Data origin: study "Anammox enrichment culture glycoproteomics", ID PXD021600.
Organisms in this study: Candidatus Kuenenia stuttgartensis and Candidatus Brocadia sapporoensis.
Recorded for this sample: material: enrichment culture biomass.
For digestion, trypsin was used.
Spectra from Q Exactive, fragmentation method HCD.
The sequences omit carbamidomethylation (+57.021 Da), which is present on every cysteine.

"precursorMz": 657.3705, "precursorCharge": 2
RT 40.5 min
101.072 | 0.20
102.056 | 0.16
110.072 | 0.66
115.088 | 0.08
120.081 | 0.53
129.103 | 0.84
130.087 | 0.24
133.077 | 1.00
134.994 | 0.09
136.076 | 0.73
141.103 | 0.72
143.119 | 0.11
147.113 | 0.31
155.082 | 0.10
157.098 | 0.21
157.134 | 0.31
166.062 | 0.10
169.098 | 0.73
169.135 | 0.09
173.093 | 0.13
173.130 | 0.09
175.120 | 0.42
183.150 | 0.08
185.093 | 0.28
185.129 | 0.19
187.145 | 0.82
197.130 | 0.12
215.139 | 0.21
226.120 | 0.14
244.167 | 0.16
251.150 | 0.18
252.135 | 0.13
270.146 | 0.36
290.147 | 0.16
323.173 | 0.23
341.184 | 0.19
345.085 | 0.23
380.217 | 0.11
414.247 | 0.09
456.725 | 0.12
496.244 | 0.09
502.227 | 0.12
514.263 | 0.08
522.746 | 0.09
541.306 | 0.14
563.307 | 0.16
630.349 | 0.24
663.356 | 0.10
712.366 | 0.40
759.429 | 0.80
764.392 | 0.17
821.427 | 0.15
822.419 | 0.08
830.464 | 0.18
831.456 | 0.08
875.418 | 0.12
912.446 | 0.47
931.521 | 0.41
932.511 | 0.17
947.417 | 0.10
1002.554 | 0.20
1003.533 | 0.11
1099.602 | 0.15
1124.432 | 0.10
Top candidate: TLPATAPVSETVK
How sure: very strong
Molecular formula: C58H100N14O20 | Theoretical neutral mass: 1312.7238 Da | Error: +2.0 ppm | Cleavages seen: 7 of 12 | Protein match: Chemotaxis protein CheA (cheA, Q1PXP0) | Neutral mass: 1312.726 Da
Assignments: 147.113 [y1], 563.307 [y5], 759.429 [y7], 380.217 [y7^2+], 830.464 [y8], 931.521 [y9], 1002.554 [y10], 1099.602 [y11], 215.139 [b2], 129.103 [y1-H2O], 130.087 [y1-NH3], 323.173 [y6-NH3^2+], 541.306 [y11-H2O^2+], 197.130 [b2-H2O], 187.145 [a2], 252.135 [int. PAT-H2O], 270.146 [int. PAT], 341.184 [int. PATA], 102.056 [Imm-E]